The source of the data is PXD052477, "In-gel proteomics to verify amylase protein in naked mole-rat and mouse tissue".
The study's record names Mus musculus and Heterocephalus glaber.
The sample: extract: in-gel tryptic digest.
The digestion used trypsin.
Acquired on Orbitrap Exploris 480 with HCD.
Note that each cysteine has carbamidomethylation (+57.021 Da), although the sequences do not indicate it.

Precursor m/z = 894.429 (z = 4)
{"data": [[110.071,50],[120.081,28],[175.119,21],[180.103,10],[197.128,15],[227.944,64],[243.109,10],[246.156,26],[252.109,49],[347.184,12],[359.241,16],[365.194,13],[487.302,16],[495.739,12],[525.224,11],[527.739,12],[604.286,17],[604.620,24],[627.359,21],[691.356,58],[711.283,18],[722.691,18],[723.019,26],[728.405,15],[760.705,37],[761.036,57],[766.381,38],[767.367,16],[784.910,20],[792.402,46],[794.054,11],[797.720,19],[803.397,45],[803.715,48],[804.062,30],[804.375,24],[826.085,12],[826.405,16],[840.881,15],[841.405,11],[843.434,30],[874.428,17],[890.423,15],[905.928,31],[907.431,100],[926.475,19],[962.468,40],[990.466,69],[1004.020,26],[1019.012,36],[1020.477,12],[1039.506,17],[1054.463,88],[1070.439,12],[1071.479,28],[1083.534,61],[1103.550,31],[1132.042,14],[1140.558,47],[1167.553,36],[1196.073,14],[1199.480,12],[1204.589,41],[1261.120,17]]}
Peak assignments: 175.119 -> y1 +R | 246.156 -> y2 +A | 359.241 -> y3 +L | 487.302 -> y4 +Q | 691.356 -> y6 +GM(+15.99) | 792.402 -> y7 +T | 907.431 -> y8 +D | 1054.463 -> y9 +M(+15.99) | 527.739 -> y9²⁺ | 1167.553 -> y10 +L | 826.405 -> y14²⁺ | 252.109 -> b2 +HN | 365.194 -> b3 +L | 525.224 -> b4 +C | 711.283 -> b6 +GE | 1070.439 -> b9 +TEE | 1199.480 -> b10 +E | 905.928 -> b15²⁺ | 604.286 -> b15³⁺ | 962.468 -> b16²⁺ +I | 1019.012 -> b17²⁺ +L | 1083.534 -> b18²⁺ +E | 722.691 -> b18³⁺ | 1140.558 -> b19²⁺ +N | 760.705 -> b19³⁺ | 1204.589 -> b20²⁺ +Q | 803.397 -> b20³⁺ | 1261.120 -> b21²⁺ +L | 627.359 -> y6-CH4SO | 728.405 -> y7-CH4SO | 843.434 -> y8-CH4SO | 990.466 -> y9-CH4SO | 495.739 -> y9-CH4SO²⁺ | 1103.550 -> y10-CH4SO | 874.428 -> y15-NH3²⁺ | 347.184 -> b3-H2O | 1132.042 -> b19-NH3²⁺ | 1196.073 -> b20-NH3²⁺ | 243.109 -> int NQ | 110.071 -> H immonium | 604.620 -> b15³⁺ 13C | 723.019 -> b18³⁺ 13C | 761.036 -> b19³⁺ 13C
Putative IDs:
* HNLCGETEEEKIRVDILENQLM(+15.99)DTGM(+15.99)QLAR [99%]
PTMs: oxidation on M22 and oxidation on M26; Theoretical neutral mass: 3573.6862 Da; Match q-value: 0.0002; Residues whose order the peaks leave open: H1-N2, G5-E6, T7-E9, K11-D15, G25-M26